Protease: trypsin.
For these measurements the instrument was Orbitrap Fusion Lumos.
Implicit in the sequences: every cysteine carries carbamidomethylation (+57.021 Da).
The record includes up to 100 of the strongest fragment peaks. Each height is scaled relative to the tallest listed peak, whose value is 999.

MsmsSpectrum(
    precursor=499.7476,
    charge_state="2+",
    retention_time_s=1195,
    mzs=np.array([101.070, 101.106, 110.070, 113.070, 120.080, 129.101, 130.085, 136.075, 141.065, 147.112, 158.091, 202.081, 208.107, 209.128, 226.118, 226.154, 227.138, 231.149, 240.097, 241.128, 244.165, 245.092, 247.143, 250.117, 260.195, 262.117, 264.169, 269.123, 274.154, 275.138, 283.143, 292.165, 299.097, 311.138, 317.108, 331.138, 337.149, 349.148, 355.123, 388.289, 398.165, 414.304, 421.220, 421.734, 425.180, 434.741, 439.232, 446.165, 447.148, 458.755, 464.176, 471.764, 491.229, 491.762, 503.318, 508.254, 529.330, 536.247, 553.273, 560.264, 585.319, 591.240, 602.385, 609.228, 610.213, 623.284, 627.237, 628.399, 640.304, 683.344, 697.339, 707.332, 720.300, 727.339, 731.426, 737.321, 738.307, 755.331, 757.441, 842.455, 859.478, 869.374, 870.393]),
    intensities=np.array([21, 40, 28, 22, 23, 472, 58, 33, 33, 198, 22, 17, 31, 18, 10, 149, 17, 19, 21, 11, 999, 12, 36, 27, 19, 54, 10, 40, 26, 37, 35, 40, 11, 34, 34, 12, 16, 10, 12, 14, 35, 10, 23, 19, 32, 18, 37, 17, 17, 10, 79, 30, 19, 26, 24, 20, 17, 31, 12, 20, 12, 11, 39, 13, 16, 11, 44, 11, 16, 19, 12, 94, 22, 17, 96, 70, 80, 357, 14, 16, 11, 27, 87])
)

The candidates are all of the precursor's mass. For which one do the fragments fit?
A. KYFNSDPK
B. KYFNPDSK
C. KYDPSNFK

Choose A, KYFNSDPK. Matches among the b and y ions: 10 for A, 7 for B and 4 for C.

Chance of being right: 99%
Ions assigned:
y1 147.112
y2 244.165
y5 560.264
y6 707.332
y7 870.393
b2 292.165
b3 439.232
b4 553.273
b5 640.304
b6 755.331
y1-18 129.101
y1-17 130.085
y2-18 226.154
y2-17 227.138
b2-18 274.154
b2-17 275.138
b3-18 421.220
b4-17 536.247
b5-17 623.284
b6-18 737.321
b6-17 738.307
a1 101.106
a2 264.169
a6 727.339
int NS 202.081
int FN 262.117
int YF-28 283.143
int NSD-18 299.097
int YF 311.138
int NSD 317.108
int FNS-18 331.138
int FNS 349.148
int YFN 425.180
int FNSD 464.176
F immonium 120.080
Y immonium 136.075